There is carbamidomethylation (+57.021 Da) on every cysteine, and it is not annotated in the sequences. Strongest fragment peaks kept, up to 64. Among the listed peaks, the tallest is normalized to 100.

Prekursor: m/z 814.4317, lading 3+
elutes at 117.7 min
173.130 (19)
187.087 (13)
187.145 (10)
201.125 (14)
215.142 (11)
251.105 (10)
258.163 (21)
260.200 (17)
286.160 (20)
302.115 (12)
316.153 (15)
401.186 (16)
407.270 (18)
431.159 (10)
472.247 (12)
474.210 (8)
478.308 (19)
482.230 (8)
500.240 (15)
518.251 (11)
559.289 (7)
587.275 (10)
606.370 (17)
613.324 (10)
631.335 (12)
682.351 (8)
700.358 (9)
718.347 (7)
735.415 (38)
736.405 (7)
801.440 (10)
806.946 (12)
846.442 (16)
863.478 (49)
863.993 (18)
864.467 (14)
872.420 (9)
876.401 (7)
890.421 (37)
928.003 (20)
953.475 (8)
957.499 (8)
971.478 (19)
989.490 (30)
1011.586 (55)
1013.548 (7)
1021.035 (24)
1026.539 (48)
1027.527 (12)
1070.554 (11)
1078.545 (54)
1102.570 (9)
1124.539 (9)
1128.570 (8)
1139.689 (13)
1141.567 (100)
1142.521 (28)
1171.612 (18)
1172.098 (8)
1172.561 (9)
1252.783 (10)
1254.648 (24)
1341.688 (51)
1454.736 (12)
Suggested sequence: VWDWELMNDIKPIWQRPSK
How sure: 99%
Mods: none | Molecular formula: C114H169N29O29S | Mass error: +15.2 ppm | Intensity explained: 29% | Bond coverage: 10 of 18 | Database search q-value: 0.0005 | Organism: Homo sapiens | Termini: one end was not made by the enzyme | Order not fixed by the main ion series: M7-D9, P12-I13, W14-K19
Fragment annotation:
173.130 (19) (?)
187.087 (13) (?)
187.145 (10) (?)
201.125 (14) (?)
215.142 (11) (?)
251.105 (10) (?)
258.163 (21) (a2)
260.200 (17) (?)
286.160 (20) (b2)
302.115 (12) (?)
316.153 (15) (?)
401.186 (16) (b3)
407.270 (18) (?)
431.159 (10) (internal DWE)
472.247 (12) (?)
474.210 (8) (?)
478.308 (19) (?)
482.230 (8) (?)
500.240 (15) (?)
518.251 (11) (?)
559.289 (7) (?)
587.275 (10) (b4)
606.370 (17) (?)
613.324 (10) (?)
631.335 (12) (?)
682.351 (8) (?)
700.358 (9) (?)
718.347 (7) (?)
735.415 (38) (?)
736.405 (7) (?)
801.440 (10) (y6)
806.946 (12) (y13++)
846.442 (16) (?)
863.478 (49) (y14++)
863.993 (18) (?)
864.467 (14) (?)
872.420 (9) (?)
876.401 (7) (?)
890.421 (37) (?)
928.003 (20) (y15++)
953.475 (8) (?)
957.499 (8) (?)
971.478 (19) (?)
989.490 (30) (?)
1011.586 (55) (y8)
1013.548 (7) (?)
1021.035 (24) (y16++)
1026.539 (48) (?)
1027.527 (12) (?)
1070.554 (11) (?)
1078.545 (54) (y17++)
1102.570 (9) (?)
1124.539 (9) (?)
1128.570 (8) (?)
1139.689 (13) (y9)
1141.567 (100) (?)
1142.521 (28) (?)
1171.612 (18) (y18++)
1172.098 (8) (?)
1172.561 (9) (?)
1252.783 (10) (y10)
1254.648 (24) (?)
1341.688 (51) (?)
1454.736 (12) (?)

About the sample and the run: Origin (species): Homo sapiens. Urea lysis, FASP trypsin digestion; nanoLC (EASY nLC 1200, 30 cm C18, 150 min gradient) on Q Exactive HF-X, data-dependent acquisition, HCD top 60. The sample was digested using trypsin. Fragmentation was done with HCD.